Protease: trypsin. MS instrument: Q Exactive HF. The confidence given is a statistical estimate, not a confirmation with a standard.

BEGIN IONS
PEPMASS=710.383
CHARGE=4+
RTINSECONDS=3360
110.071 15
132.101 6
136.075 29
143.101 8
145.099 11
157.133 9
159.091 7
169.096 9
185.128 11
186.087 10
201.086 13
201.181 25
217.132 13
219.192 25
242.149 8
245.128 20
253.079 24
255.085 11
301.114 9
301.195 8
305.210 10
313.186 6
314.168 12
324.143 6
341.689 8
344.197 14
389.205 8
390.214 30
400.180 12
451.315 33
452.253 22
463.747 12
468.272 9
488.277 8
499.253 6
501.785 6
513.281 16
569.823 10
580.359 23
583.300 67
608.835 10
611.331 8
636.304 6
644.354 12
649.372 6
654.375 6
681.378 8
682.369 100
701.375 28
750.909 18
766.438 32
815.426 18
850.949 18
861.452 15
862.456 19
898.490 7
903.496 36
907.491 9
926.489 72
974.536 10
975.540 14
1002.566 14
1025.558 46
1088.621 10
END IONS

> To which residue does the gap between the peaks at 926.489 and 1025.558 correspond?
It works out to 99.069, which fits valine (V) (residue mass 99.068).

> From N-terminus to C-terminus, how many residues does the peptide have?
Length: 19 residues.

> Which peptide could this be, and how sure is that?
[+304.2054]-YDVPFVLAEVNADVVHWQ[+0.9840]K[+304.2054] - 99%

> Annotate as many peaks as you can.
y1	451.315
y2	580.359
y3	766.438
y4	903.496
y4(2+)	452.253
y5	1002.566
y5(2+)	501.785
y7(2+)	608.835
y8(2+)	644.354
y9(2+)	701.375
y10(2+)	750.909
y11(2+)	815.426
y12(2+)	850.949
y13(2+)	907.491
b1	468.272
b2	583.300
b3	682.369
b5	926.489
b6	1025.558
y13-H2O(2+)	898.490
a3	654.375
internal LA-CO	157.133
internal LA	185.128
internal NA	186.087
internal AE	201.086
internal PF-CO	217.132
internal PF	245.128
internal NAD	301.114
internal LAE	314.168
internal HW	324.143
internal VPF	344.197
internal VNAD	400.180
immonium H	110.071
immonium Y	136.075
immonium W	159.091
cleaved tag	305.210

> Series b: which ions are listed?
b1, b2, b3, b5 and b6.